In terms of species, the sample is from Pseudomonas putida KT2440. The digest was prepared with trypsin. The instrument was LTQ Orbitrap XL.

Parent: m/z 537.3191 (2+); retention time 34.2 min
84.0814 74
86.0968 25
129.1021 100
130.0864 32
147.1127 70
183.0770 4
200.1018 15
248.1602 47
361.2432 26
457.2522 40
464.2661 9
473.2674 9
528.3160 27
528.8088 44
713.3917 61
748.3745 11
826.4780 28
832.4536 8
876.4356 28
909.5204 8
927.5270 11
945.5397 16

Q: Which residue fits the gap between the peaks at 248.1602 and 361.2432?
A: Here the gap is 113.0830, a match for leucine or isoleucine (L/I) with its residue mass of 113.0841.

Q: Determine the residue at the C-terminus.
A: Residue: lysine (K).

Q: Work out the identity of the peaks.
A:
  129.10 y1-H2O
  84.08 imm. K-NH3
  147.11 y1
  713.39 b6
  248.16 y2
  528.81 parent-NH3 2+
  130.09 y1-NH3
  826.48 b7
  528.32 parent-H2O 2+
  361.24 y3
  86.10 imm. L/I
  945.54 y8
  927.53 b8
  464.27 b8 2+
  473.27 y8 2+
  832.45 y7
  909.52 b8-H2O

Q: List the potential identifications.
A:
- KLAREDITK | very high, 99%

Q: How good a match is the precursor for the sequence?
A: The calculated m/z comes out at 537.3193, for an error of -0.4 ppm.

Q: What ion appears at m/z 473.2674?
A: m/z 473.2674 is labelled y8 2+, which refers to the last 8 residues (LAREDITK), charge 2+.

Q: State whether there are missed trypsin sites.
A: The peptide has 2, after K1 and R4.